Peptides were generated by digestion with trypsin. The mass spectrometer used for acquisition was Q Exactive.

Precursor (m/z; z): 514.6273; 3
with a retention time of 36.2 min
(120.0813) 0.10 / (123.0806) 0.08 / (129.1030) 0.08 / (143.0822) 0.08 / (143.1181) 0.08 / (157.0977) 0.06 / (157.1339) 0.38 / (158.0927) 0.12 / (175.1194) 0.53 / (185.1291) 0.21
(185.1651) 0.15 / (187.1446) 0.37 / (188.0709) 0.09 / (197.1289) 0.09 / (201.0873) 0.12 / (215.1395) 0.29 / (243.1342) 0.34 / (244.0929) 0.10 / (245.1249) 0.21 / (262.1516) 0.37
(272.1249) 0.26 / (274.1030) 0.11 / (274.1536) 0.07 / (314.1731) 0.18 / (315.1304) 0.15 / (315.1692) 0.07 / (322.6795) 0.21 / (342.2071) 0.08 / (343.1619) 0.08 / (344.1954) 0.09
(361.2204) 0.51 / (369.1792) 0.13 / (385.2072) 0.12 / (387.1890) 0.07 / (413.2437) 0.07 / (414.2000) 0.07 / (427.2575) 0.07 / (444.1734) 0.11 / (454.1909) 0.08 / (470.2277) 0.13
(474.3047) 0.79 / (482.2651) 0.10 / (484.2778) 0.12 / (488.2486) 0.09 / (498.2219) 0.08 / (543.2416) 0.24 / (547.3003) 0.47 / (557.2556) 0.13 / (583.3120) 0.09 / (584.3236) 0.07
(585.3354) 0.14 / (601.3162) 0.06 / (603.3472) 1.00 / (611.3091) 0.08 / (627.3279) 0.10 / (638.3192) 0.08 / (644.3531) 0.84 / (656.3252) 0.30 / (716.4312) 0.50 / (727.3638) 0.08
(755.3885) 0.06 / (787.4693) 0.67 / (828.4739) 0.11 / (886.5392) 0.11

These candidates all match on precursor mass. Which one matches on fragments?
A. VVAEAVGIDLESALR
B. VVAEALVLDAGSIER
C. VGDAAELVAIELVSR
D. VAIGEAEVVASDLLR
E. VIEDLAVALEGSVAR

C, peptide VGDAAELVAIELVSR. Matched b and y ions: 1 for A, 1 for B, 15 for C, 3 for D and 2 for E.

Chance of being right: 0.90
Peak annotations: y1 (175.1194), y2 (262.1516), y3 (361.2204), y4 (474.3047), y5 (603.3472), y6 (716.4312), y7 (787.4693), y8 (886.5392), b2 (157.0977), b3 (272.1249), b4 (343.1619), b5 (414.2000), b6 (543.2416), b7 (656.3252), b8 (755.3885), y1-NH3 (158.0927), y2-NH3 (245.1249), y3-NH3 (344.1954), y5-H2O (585.3354), b7-H2O (638.3192), a2 (129.1030), a4 (315.1692), int. AA (143.0822), int. AI-CO (157.1339), int. AI (185.1291), int. AE (201.0873), int. EL (243.1342), int. GDA (244.0929), int. AEL (314.1731), int. GDAA (315.1304), int. AAEL (385.2072), int. AELV (413.2437), int. AIEL (427.2575)
Further peaks fit a co-eluting peptide: TLSADLLALPPFQR, 3+, precursor 514.63. Ions: b2 (215.1395), y4 (547.3003), b6 (601.3162), y5 (644.3531), y7 (828.4739)